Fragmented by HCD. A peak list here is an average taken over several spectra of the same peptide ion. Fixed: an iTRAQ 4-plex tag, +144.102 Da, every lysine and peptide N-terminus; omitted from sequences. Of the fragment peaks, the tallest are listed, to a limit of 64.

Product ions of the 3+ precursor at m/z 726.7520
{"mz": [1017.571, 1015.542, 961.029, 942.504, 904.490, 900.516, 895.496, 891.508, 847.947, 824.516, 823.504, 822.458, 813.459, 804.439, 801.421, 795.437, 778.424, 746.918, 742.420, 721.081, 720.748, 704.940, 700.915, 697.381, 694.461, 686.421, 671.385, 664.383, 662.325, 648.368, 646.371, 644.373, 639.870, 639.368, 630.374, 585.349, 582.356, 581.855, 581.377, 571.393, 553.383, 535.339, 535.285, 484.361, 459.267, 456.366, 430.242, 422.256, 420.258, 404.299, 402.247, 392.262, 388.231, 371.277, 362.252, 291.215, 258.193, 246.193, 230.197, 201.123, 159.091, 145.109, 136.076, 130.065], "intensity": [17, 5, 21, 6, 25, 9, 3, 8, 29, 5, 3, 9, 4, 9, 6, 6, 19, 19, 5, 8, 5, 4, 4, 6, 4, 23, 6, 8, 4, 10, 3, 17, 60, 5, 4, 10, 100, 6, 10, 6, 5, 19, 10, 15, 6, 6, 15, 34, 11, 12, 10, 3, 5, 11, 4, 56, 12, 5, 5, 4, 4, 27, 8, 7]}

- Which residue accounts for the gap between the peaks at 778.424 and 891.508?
  Gap 113.084: leucine or isoleucine (L/I), residue mass 113.084.

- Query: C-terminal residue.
  Lysine, K.

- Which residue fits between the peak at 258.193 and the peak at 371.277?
  The step is 113.084; leucine or isoleucine (L/I) has residue mass 113.084 and matches it.

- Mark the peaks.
  cleaved tag	145.109
int(LS)	201.123
a1	230.197
b1	258.193
y1	291.215
b2	371.277
int(DK)	388.231
y2	422.256
a3	456.366
b3	484.361
y3	535.339
b4-H2O	553.383
b4	571.393
y7++	582.356
y8++	639.870
b9++	644.373
y4-H2O	646.371
y4	664.383
b5	686.421
y9++	697.381
b10++	700.915
precursor-H2O+++	720.748
precursor-NH3+++	721.081
y10++	746.918
y5	778.424
b12-H2O++	813.459
b12++	822.458
y12++	847.947
y6	891.508
b7	900.516
y13++	904.490
y14++	961.029
b8	1015.542

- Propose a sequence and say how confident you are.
  IILSDVDDKINEIMK
Confidence: 0.99

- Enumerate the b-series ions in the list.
  b1, b2, b3, b4, b5, b7, b8, b9, b10 and b12.

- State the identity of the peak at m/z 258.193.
  The ion at m/z 258.193 is b1, corresponding to the first residue (I), charge 1+.